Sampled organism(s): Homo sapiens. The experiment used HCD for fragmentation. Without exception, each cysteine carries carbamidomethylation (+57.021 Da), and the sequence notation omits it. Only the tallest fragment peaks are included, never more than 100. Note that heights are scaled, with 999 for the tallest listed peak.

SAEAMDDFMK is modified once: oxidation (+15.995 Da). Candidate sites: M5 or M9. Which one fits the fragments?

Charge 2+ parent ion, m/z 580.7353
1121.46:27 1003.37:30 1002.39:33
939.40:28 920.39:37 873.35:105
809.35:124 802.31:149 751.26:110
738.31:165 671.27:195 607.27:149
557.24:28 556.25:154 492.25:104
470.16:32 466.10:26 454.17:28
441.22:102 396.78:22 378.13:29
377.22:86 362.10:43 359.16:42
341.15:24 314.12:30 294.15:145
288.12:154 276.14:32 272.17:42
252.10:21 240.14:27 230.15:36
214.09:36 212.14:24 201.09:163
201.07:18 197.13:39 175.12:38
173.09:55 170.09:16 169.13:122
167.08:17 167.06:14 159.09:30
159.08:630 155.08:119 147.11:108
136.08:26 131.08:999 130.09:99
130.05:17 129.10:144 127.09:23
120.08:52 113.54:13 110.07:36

The modification sits at M9, so the peptide is SAEAMDDFM(+15.99)K. Agreement with y2 at 294.15, y4 at 556.25 and y5 at 671.27 is found for M9 but not for M5.

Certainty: confident
Annotation:
y1: 147.11
y2: 294.15
y3: 441.22
y4: 556.25
y5: 671.27
y6: 802.31
y7: 873.35
y8: 1002.39
b2: 159.08
b3: 288.12
b4: 359.16
y1-H2O: 129.10
y1-NH3: 130.09
y2-CH4SO: 230.15
y2-H2O: 276.14
y3-CH4SO: 377.22
y4-CH4SO: 492.25
y5-CH4SO: 607.27
y7-CH4SO: 809.35
b4-H2O: 341.15
a2: 131.08
internal AE-CO: 173.09
internal AE: 201.09
internal MDD: 362.10
internal DDF: 378.13
imm(F): 120.08